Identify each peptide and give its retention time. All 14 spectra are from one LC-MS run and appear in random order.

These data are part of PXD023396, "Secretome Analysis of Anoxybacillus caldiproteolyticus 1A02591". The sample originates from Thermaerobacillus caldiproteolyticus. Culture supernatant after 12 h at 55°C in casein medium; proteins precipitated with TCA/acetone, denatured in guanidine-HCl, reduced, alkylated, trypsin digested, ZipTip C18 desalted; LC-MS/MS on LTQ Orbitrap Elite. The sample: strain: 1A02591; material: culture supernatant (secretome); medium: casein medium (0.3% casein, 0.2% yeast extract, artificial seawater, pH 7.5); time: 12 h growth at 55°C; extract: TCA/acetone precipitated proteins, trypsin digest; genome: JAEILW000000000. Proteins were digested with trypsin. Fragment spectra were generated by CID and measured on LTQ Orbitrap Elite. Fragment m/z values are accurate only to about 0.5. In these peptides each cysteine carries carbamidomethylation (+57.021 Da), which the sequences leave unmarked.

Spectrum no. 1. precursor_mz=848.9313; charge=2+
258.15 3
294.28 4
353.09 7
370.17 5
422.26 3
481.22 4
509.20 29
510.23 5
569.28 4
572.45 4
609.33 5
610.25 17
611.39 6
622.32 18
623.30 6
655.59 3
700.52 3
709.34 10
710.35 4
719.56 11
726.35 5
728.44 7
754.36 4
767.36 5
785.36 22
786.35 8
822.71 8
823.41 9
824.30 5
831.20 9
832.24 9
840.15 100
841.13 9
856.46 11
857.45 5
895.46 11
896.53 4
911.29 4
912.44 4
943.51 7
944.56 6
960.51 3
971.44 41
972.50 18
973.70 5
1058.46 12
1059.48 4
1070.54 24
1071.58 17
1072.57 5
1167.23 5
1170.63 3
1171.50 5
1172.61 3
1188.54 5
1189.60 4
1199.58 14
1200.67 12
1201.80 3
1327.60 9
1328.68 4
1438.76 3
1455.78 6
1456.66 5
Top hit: QLQQEVDAYISQFK (0.99)
Fragment annotation:
ion	m/z
y2	294.28
y3	422.26
y4	509.20
y5	622.32
y6	785.36
y7	856.46
y8	971.44
y9	1070.54
y10	1199.58
y11	1327.60
y12	1455.78
y12²⁺	728.44
b3	370.17
b6	726.35
b8	912.44
b10	1188.54
y6-H2O	767.36
y12-H2O²⁺	719.56
b3-NH3	353.09
b4-NH3	481.22
b5-H2O	609.33
b5-NH3	610.25
b6-NH3	709.34
b7-H2O	823.41
b8-NH3	895.46
b9-NH3	1058.46
b10-H2O	1170.63
b10-NH3	1171.50
precursor-H2O²⁺	840.15
y4 iso1	510.23
b5-NH3 iso1	611.39
y5 iso1	623.30
b6-NH3 iso1	710.35
y6 iso1	786.35
y7 iso1	857.45
b8-NH3 iso1	896.53
y8 iso1	972.50
b9-NH3 iso1	1059.48
y9 iso1	1071.58
b10-NH3 iso1	1172.61
b10 iso1	1189.60
y10 iso1	1200.67
y11 iso1	1328.68
y12 iso1	1456.66
Eluted at 86.3 min

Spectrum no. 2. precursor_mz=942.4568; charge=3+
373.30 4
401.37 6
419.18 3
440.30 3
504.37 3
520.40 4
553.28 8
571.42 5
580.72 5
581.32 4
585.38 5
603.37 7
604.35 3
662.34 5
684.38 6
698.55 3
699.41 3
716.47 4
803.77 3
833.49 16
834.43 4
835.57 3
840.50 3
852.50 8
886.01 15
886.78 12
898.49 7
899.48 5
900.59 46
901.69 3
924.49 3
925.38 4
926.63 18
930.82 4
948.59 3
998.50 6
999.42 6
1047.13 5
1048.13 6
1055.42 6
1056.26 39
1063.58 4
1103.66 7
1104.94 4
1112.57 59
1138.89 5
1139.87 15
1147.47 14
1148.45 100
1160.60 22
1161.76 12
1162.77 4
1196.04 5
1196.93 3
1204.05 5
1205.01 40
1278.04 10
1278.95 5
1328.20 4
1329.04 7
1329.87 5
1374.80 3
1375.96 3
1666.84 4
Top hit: GITFIAINSNDVEKYPDDSPENMKK (0.99)
Fragment annotation:
ion	m/z
y4	520.40
y7	833.49
y8	948.59
y9	1063.58
y10	1160.60
y11²⁺	662.34
y14²⁺	840.50
y17²⁺	998.50
y20²⁺	1147.47
y21²⁺	1204.05
y22²⁺	1278.04
y23²⁺	1328.20
y23³⁺	886.01
b4	419.18
b6	603.37
b7	716.47
b13	1374.80
b4-H2O	401.37
b6-H2O	585.38
b9-NH3	900.59
b6 iso1	604.35
y7 iso1	834.43
b9-NH3 iso1	901.69
y10 iso1	1161.76
b13 iso1	1375.96
Eluted at 80.3 min

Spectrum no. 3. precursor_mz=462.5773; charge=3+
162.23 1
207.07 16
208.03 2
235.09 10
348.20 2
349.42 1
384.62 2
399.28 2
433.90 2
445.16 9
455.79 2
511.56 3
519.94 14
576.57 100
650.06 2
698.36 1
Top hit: SFLQLVEAGRHE (0.99)
Fragment annotation:
ion	m/z
y6	698.36
y7²⁺	399.28
y8²⁺	455.79
y9²⁺	519.94
y10²⁺	576.57
y11²⁺	650.06
b2	235.09
b3	348.20
b8²⁺	445.16
a2	207.07
Eluted at 82.1 min

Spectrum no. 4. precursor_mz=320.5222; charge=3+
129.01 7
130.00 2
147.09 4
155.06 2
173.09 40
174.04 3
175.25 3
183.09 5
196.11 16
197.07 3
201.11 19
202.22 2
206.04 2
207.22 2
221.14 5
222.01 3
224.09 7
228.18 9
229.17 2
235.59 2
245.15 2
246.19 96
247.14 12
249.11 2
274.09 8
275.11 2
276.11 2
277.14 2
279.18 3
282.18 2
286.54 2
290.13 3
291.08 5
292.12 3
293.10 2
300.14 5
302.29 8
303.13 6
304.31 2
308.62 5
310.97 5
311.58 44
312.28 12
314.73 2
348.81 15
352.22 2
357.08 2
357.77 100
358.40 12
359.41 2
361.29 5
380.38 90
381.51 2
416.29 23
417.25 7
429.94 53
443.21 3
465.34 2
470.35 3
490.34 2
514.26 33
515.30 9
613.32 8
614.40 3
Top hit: TVRLEDVK (0.99)
Fragment annotation:
ion	m/z
y1	147.09
y2	246.19
y3	361.29
y5²⁺	302.29
y6²⁺	380.38
y7²⁺	429.94
b2	201.11
b4	470.35
b6²⁺	357.77
y2-H2O	228.18
b2-H2O	183.09
b6-H2O²⁺	348.81
a2	173.09
Eluted at 31.8 min

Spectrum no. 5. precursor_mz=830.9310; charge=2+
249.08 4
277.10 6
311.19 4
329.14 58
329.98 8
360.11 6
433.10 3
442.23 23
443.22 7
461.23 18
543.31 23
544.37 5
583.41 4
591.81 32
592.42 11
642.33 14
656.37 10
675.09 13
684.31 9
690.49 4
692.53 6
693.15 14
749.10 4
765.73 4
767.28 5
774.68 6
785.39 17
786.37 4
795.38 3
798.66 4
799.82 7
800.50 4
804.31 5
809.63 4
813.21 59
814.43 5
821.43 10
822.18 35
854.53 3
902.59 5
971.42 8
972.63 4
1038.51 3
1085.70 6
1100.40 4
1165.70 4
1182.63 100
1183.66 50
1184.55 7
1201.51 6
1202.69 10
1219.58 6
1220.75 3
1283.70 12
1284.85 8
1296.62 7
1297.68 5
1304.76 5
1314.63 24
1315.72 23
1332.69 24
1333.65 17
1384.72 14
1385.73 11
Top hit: IYTTPNGEELTLPGR (0.99)
Fragment annotation:
ion	m/z
y3	329.14
y4	442.23
y5	543.31
y6	656.37
y7	785.39
y9	971.42
y11	1182.63
y11²⁺	591.81
y12	1283.70
y12²⁺	642.33
y13	1384.72
y13²⁺	693.15
b2	277.10
b11	1219.58
b12	1332.69
y3-H2O	311.19
b3-H2O	360.11
b4-H2O	461.23
b11-H2O	1201.51
b12-H2O	1314.63
a2	249.08
a12	1304.76
precursor-H2O²⁺	822.18
y4 iso1	443.22
y5 iso1	544.37
y7 iso1	786.37
y11 iso1	1183.66
b11 iso1	1220.75
y12 iso1	1284.85
b12-H2O iso1	1315.72
b12 iso1	1333.65
y13 iso1	1385.73
Eluted at 76.5 min

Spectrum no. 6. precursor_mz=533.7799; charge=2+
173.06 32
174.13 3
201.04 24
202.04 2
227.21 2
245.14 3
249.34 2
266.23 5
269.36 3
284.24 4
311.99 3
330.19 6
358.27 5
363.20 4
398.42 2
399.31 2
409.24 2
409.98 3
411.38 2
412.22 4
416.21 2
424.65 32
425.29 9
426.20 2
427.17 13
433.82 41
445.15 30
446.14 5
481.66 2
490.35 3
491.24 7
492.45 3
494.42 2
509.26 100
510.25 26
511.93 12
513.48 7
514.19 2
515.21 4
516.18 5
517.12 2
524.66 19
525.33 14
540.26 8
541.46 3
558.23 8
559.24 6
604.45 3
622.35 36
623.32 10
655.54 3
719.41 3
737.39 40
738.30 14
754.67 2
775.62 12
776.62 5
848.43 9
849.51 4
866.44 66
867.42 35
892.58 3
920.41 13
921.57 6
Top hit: SIEDLPQHK (0.99)
Fragment annotation:
ion	m/z
y2	284.24
y3	412.22
y4	509.26
y5	622.35
y6	737.39
y7	866.44
y7²⁺	433.82
y8²⁺	490.35
b2	201.04
b3	330.19
b4	445.15
b5	558.23
b8	920.41
y2-H2O	266.23
y4-H2O	491.24
y6-H2O	719.41
y7-H2O	848.43
y7-H2O²⁺	424.65
b4-H2O	427.17
b5-H2O	540.26
a2	173.06
precursor-H2O²⁺	524.66
b4 iso1	446.14
y4 iso1	510.25
b5-H2O iso1	541.46
y5 iso1	623.32
y6 iso1	738.30
y7-H2O iso1	849.51
y7 iso1	867.42
b8 iso1	921.57
Eluted at 31.5 min

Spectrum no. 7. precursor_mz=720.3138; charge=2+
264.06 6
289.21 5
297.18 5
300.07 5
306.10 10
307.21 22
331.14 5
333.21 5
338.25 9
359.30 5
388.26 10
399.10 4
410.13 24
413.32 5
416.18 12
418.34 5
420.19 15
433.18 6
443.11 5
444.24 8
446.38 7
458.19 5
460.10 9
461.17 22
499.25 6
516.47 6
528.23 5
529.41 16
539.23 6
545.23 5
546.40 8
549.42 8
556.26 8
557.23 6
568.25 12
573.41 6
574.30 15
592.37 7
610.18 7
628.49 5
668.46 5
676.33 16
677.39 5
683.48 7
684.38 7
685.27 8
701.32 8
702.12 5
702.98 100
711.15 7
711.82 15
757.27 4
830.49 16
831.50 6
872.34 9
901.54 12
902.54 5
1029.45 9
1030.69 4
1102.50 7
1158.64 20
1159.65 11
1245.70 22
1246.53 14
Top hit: GHSEQAFDTEYR (0.99)
Fragment annotation:
ion	m/z
y2	338.25
y4	568.25
y5	683.48
y6	830.49
y6²⁺	416.18
y7	901.54
y8	1029.45
y9	1158.64
y10	1245.70
b5	539.23
b6	610.18
b7	757.27
b8	872.34
b10	1102.50
b3-H2O	264.06
b6-H2O	592.37
y6 iso1	831.50
y7 iso1	902.54
y9 iso1	1159.65
y10 iso1	1246.53
Eluted at 34.6 min

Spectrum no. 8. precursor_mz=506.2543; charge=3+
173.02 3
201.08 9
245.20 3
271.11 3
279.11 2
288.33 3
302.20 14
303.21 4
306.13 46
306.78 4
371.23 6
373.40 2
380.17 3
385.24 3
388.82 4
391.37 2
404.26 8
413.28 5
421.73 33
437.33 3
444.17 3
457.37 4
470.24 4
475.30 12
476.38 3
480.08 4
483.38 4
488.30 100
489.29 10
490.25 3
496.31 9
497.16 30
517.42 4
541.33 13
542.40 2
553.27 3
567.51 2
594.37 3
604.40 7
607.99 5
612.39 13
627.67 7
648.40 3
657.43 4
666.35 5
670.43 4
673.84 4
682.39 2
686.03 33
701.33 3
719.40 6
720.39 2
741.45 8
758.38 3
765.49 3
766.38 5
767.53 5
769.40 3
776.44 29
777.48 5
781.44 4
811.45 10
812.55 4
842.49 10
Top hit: VAEIQAEGDEATGVK (0.99)
Fragment annotation:
ion	m/z
y4	404.26
y5	475.30
y6	604.40
y7	719.40
y8	776.44
y8²⁺	388.82
y10²⁺	488.30
y13²⁺	673.84
b4	413.28
b5	541.33
b6	612.39
b7	741.45
b14²⁺	686.03
b6-H2O	594.37
y5 iso1	476.38
b5 iso1	542.40
y7 iso1	720.39
y8 iso1	777.48
Eluted at 42.8 min

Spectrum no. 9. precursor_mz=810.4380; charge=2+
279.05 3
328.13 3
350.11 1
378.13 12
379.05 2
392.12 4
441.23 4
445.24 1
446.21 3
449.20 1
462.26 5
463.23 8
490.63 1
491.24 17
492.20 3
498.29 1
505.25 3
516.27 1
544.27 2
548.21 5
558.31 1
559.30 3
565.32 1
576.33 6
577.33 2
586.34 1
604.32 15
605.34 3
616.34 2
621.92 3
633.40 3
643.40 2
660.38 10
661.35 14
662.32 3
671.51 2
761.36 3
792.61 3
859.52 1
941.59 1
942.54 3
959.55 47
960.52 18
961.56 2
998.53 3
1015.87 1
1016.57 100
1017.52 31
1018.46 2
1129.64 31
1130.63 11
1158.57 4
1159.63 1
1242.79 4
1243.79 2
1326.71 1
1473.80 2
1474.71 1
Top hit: YDVIIGPTTPTPAFK (0.99)
Fragment annotation:
ion	m/z
y4	462.26
y6	660.38
y7	761.36
y9	959.55
y10	1016.57
y11	1129.64
y12	1242.79
y12²⁺	621.92
y13²⁺	671.51
b2	279.05
b3	378.13
b4	491.24
b5	604.32
b6	661.35
b9	960.52
b11	1158.57
b13	1326.71
b14	1473.80
y10-H2O	998.53
b5-H2O	586.34
a4	463.23
a5	576.33
a6	633.40
b3 iso1	379.05
b4 iso1	492.20
b5 iso1	605.34
b6 iso1	662.32
b9 iso1	961.56
y10 iso1	1017.52
y11 iso1	1130.63
b11 iso1	1159.63
y12 iso1	1243.79
b14 iso1	1474.71
Eluted at 84.3 min

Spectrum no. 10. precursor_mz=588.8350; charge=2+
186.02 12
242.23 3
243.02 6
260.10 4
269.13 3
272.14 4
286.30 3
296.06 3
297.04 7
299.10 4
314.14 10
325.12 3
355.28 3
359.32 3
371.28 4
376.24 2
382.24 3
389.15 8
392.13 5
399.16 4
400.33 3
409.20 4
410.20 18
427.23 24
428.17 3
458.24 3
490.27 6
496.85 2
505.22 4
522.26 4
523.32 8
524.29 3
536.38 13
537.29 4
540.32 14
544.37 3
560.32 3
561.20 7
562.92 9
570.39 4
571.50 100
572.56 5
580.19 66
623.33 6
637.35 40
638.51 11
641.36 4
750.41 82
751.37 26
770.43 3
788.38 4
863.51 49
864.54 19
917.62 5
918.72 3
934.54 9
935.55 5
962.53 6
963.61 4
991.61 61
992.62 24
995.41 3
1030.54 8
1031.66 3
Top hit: GQGAILTFEIK (0.99)
Fragment annotation:
ion	m/z
y2	260.10
y3	389.15
y4	536.38
y5	637.35
y6	750.41
y7	863.51
y8	934.54
y9	991.61
y10²⁺	560.32
b2	186.02
b3	243.02
b4	314.14
b5	427.23
b6	540.32
b7	641.36
b8	788.38
b10	1030.54
y2-H2O	242.23
y3-H2O	371.28
b4-H2O	296.06
b4-NH3	297.04
b5-H2O	409.20
b5-NH3	410.20
b6-H2O	522.26
b6-NH3	523.32
b7-H2O	623.33
b8-H2O	770.43
precursor-H2O²⁺	580.19
b5 iso1	428.17
b6-NH3 iso1	524.29
y4 iso1	537.29
y5 iso1	638.51
y6 iso1	751.37
y7 iso1	864.54
y8 iso1	935.55
y9 iso1	992.62
b10 iso1	1031.66
Eluted at 84.4 min

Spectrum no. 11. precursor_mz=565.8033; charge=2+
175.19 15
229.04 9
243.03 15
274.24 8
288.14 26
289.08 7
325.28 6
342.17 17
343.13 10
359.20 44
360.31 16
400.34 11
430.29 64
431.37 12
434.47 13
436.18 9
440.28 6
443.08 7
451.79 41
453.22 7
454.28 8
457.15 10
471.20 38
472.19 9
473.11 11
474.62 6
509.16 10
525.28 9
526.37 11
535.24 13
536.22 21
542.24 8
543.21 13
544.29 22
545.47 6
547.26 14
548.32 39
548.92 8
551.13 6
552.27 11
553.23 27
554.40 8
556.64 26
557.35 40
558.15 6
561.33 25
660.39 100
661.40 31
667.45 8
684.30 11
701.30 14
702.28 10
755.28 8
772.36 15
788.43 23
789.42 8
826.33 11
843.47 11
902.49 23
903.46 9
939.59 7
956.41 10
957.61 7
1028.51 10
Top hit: LDNQVMAALR (0.99)
Fragment annotation:
ion	m/z
y1	175.19
y2	288.14
y3	359.20
y4	430.29
y5	561.33
y6	660.39
y7	788.43
y8	902.49
y8²⁺	451.79
b2	229.04
b3	343.13
b4	471.20
b6	701.30
b7	772.36
b8	843.47
b9	956.41
y3-NH3	342.17
y5-NH3	544.29
b3-H2O	325.28
b4-H2O	453.22
b4-NH3	454.28
b5-H2O	552.27
b5-NH3	553.23
b6-NH3	684.30
b7-NH3	755.28
b8-NH3	826.33
b9-NH3	939.59
a5	542.24
y3 iso1	360.31
y4 iso1	431.37
b4 iso1	472.19
y5-NH3 iso1	545.47
b5-NH3 iso1	554.40
y6 iso1	661.40
y7 iso1	789.42
y8 iso1	903.46
Eluted at 70.1 min

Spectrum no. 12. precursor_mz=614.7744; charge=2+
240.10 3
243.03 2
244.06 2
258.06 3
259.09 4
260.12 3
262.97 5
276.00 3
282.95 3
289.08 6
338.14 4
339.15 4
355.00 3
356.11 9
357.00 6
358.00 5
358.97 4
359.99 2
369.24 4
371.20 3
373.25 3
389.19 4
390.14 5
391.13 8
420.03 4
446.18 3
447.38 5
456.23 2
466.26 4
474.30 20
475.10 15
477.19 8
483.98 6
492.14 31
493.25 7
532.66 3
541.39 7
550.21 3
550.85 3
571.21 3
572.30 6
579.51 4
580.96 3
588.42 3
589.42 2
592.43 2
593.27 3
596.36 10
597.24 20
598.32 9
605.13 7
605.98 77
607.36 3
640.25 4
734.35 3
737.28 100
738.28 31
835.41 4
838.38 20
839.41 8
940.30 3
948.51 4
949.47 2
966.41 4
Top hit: FDQTPYGMNR (0.99)
Fragment annotation:
ion	m/z
y2	289.08
y4	477.19
y5	640.25
y6	737.28
y7	838.38
y8	966.41
b2	262.97
b3	391.13
b4	492.14
b8	940.30
b5-H2O	571.21
b6-H2O	734.35
precursor-H2O²⁺	605.98
b4 iso1	493.25
y6 iso1	738.28
y7 iso1	839.41
Eluted at 46.6 min

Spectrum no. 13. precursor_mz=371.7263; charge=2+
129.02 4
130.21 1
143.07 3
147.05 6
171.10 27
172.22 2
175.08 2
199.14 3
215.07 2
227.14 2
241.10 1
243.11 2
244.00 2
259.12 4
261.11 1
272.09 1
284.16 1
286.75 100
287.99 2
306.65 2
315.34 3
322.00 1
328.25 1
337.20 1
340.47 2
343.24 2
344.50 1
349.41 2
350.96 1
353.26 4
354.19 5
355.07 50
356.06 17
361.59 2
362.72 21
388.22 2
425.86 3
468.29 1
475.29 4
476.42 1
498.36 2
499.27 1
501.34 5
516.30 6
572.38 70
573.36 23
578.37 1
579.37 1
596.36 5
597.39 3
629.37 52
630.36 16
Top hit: IGPSLQK (0.99)
Fragment annotation:
ion	m/z
y1	147.05
y4	475.29
y5	572.38
y5²⁺	286.75
y6	629.37
y6²⁺	315.34
b2	171.10
b4	355.07
b6	596.36
y1-H2O	129.02
a2	143.07
precursor-H2O²⁺	362.72
b4 iso1	356.06
y4 iso1	476.42
y5 iso1	573.36
b6 iso1	597.39
y6 iso1	630.36
Eluted at 34.6 min

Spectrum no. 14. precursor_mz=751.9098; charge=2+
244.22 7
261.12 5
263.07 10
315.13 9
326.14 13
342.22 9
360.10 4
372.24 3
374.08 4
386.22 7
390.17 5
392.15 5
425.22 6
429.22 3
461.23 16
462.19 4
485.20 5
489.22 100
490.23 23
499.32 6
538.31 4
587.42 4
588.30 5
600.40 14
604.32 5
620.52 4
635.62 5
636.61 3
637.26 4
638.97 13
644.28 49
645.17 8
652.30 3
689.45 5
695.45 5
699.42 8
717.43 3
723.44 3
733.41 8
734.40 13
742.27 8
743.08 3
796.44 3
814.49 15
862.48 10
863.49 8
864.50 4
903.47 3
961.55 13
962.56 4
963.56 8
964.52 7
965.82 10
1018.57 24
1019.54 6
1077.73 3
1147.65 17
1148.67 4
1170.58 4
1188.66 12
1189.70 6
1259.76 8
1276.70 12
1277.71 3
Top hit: LLEEGFDVTIAAPK (0.99)
Fragment annotation:
ion	m/z
y2	244.22
y3	315.13
y4	386.22
y5	499.32
y6	600.40
y7	699.42
y8	814.49
y9	961.55
y10	1018.57
y11	1147.65
y12	1276.70
y12²⁺	638.97
y13²⁺	695.45
b4	485.20
b6	689.45
b8	903.47
b11	1188.66
b12	1259.76
y8-H2O	796.44
b11-H2O	1170.58
y9 iso1	962.56
y10 iso1	1019.54
y11 iso1	1148.67
b11 iso1	1189.70
y12 iso1	1277.71
Eluted at 85.0 min